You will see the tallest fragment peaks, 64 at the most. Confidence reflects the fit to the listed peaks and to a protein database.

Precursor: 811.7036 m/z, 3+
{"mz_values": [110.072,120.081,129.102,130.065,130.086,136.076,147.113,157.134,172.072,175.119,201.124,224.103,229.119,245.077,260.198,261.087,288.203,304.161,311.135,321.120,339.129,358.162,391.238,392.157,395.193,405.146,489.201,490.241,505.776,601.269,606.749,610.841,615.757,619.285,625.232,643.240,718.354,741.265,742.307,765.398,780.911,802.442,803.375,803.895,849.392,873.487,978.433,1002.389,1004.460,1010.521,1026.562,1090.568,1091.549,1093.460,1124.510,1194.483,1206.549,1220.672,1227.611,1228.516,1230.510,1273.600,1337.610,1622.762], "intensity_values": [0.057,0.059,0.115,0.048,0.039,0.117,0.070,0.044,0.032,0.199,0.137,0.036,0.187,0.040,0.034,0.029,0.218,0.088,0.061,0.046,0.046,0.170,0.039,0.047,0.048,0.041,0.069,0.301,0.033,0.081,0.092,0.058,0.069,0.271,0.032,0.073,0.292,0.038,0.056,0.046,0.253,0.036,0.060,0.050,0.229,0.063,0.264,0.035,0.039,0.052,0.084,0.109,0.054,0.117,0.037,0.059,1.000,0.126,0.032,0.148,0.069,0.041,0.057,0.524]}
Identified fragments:
ion	m/z
y1	147.113
y2	260.198
y3	391.238
y6	765.398
y9	1090.568
b2	172.072
b11	1228.516
y1-H2O	129.102
y1-NH3	130.086
y9-CH4SO	1026.562
b4-NH3	339.129
immonium H	110.072
immonium F	120.081
Top candidate: NGPSAFQQHM(ox)NDPEVM(ox)NLMLK 85%
Molecular formula: C102H161N29O34S3
Calculated monoisotopic mass: 2432.0923 Da
Error: -1.4 ppm
Intensity explained: 12%
Source protein: STI1 domain-containing protein (Tb06.4F7.320, Q585Z8)
Taxon: Trypanosoma brucei
Measured neutral mass: 2432.089 Da
Residues the ladder does not order: N1-G2, P3-N11, P13-V15, M16-L18

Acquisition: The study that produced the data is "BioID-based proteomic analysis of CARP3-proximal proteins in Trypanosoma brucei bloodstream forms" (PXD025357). Biological source: Trypanosoma brucei. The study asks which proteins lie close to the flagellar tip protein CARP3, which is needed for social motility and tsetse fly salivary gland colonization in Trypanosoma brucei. Recorded for this sample: material: cells; time: bloodstream form. The proteins had been digested by trypsin. MS used: Q Exactive. Fragment peaks have been charge-reduced to 1+ wherever their charge could be determined.